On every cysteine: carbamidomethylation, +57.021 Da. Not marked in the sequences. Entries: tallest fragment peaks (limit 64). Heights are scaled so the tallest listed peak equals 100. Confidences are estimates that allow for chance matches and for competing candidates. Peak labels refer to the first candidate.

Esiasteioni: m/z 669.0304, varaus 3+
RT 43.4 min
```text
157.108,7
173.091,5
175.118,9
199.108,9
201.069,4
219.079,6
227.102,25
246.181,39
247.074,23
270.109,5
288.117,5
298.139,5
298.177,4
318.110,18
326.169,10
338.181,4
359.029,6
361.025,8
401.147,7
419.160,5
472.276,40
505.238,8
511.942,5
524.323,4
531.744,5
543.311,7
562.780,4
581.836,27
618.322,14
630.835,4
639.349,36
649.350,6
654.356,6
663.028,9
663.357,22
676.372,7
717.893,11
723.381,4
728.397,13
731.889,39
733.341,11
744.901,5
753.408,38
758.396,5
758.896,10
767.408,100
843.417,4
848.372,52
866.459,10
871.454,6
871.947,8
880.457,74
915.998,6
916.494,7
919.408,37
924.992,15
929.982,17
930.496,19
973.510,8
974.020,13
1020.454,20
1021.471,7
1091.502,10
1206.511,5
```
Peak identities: b3-H2O++ at 175.118; int PE-CO at 199.108; int PE at 227.102; y2 at 246.181; int APE at 298.139; int PEV at 326.169; y4 at 472.276; b9++ at 524.323; y5 at 543.311; b10++ at 581.836; b11-NH3++ at 630.835; b11++ at 639.349; precursor-H2O+++ at 663.028; precursor-NH3+++ at 663.357; b13-NH3++ at 723.381; y7 at 728.397; b13++ at 731.889; b14-H2O++ at 758.396; b14-NH3++ at 758.896; b14++ at 767.408; y8 at 843.417; b16-H2O++ at 871.454; b16-NH3++ at 871.947; b16++ at 880.457; y17++ at 924.992; b17++ at 929.982
Proposed peptide: RPLRPQVVTDDGQAPEVK - probable, 90%
Formula: C86H145N27O28
Backbone bonds with an ion: 8 of 17
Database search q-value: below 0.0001
Precursor neutral mass: 2004.069 Da

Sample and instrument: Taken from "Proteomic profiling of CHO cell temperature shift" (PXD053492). Species sampled: Cricetulus griseus. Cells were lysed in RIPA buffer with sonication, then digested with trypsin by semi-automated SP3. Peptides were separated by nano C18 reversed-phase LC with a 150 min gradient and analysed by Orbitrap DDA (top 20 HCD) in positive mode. The sample: strain: CHO-K1 (monoclonal antibody producing); material: cells; medium: SFM-II; treatment: temperature shift to 31 °C. For digestion, trypsin was used. Instrument: Orbitrap Eclipse (fragmentation by HCD).